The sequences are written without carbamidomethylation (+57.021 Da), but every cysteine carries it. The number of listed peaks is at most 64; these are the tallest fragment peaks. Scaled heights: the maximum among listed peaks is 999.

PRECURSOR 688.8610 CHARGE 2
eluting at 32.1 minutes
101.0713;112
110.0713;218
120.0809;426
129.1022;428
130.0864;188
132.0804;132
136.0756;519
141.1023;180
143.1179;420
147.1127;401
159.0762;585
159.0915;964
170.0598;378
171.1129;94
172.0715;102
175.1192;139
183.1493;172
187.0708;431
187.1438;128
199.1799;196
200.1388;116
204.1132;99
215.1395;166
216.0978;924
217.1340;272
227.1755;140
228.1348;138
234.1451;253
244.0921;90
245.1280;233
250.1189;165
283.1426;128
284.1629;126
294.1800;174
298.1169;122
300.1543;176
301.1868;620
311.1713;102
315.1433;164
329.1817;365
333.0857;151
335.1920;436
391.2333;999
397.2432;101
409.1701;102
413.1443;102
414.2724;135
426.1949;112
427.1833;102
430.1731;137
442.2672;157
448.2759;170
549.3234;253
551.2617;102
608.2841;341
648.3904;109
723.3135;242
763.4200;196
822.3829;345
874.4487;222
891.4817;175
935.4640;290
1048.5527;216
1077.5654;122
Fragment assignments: 147.11 y1, 294.18 y2, 391.23 y3, 551.26 y4, 608.28 y5, 723.31 y6, 822.38 y7, 935.46 y8, 1048.55 y9, 159.08 b2, 216.10 b3, 329.18 b4, 442.27 b5, 129.10 y1-H2O, 130.09 y1-NH3, 311.17 b4-H2O, 301.19 a4, 414.27 a5, 228.13 int GGI, 333.09 int DGC, 120.08 F immonium
Putative peptide: TGGILIVDGCPFK
P(correct): 90%
PTMs: only the fixed ones
Precursor error: -6.9 ppm
Backbone bonds with an ion: 11 of 12
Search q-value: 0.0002
Protein: Purine nucleoside phosphorylase (PNP, Q8I3X4)
Residues: 199-211
Species: Plasmodium falciparum
Order taken from the database: T1-G2

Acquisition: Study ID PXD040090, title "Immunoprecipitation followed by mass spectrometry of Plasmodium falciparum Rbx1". The sample derives from Plasmodium falciparum 3D7. Sample conditions: genotype: episomal PfRbx1-myc expression; treatment: Myc-Trap immunoprecipitation; extract: anti-Myc immunoprecipitate eluate. The proteins had been digested by trypsin. Instrument = Q Exactive HF; fragmentation = HCD.